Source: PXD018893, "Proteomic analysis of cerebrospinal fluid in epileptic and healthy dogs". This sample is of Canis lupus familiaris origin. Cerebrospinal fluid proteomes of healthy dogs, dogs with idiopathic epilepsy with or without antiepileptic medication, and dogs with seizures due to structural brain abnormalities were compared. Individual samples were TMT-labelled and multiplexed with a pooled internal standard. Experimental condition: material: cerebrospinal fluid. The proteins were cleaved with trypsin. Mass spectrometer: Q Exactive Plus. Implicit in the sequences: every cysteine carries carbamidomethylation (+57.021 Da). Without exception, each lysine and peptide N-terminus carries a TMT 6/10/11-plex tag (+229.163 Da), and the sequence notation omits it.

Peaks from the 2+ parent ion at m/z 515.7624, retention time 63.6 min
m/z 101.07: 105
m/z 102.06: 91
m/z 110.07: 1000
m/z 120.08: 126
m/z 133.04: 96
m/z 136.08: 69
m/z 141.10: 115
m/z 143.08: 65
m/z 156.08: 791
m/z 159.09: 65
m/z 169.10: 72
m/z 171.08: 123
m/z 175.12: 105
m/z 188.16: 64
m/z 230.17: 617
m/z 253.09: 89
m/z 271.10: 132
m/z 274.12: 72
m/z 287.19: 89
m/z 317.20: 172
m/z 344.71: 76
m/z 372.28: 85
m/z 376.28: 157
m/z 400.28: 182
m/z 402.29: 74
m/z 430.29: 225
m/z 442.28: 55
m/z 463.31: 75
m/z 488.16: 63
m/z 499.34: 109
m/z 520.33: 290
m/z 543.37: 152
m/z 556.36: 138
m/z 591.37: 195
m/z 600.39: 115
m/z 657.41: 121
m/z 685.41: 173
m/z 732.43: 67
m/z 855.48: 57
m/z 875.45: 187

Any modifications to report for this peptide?
Yes. To be listed: deamidation on N6.

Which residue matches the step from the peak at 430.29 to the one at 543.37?
The gap comes to 113.08. The residue that fits is leucine or isoleucine (L/I), residue mass 113.08.

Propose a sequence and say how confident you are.
SLLGCN[+0.9840]H (0.99)

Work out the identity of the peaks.
imm H 110.07
imm C(cam) 133.04
y1 156.08
whole tag 230.17
y2-18 253.09
y2 271.10
b1 317.20
a2 402.29
b2 430.29
y4 488.16
b3 543.37
b4 600.39
b6 875.45

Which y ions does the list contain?
y1, y2 and y4.

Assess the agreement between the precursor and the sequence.
The expected m/z is 515.7631, making the error -1.3 ppm.

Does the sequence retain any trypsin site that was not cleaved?
There are none.